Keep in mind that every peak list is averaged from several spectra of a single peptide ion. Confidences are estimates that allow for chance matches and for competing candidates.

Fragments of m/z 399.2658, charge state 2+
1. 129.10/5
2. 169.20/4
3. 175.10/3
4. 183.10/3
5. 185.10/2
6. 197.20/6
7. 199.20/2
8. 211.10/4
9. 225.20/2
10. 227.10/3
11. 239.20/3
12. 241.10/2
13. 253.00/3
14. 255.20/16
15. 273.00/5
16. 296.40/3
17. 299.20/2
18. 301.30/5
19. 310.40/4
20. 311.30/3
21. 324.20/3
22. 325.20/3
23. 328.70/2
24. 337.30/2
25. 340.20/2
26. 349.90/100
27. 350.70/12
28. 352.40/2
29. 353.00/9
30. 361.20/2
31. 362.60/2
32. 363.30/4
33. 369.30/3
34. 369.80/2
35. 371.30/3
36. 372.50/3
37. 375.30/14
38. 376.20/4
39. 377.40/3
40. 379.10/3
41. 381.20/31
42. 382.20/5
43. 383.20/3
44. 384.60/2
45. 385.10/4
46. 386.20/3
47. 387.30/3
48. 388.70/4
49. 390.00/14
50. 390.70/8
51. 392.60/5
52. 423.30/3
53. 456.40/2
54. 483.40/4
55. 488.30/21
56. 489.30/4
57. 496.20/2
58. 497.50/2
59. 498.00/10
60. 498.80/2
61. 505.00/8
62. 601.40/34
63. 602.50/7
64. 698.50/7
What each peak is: y1 (175.10), y3 (375.30), y4 (488.30), y5 (601.40), y6 (698.50), y6++ (349.90), b2 (197.20), b4 (423.30), a2 (169.20), parent-H2O++ (390.00), y3 isotope (376.20), y4 isotope (489.30), y5 isotope (602.50)
What it could be:
1. VPILSLR	secure
Modified residues: none
From protein: Protein kinase kin1 (kin1, P22987)
Residues: 858-864
Order taken from the database: S5-L6

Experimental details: Taxon: Schizosaccharomyces pombe. Note that fragmentation was by CID. Fragments were measured at unit resolution, so match them within 0.5 m/z.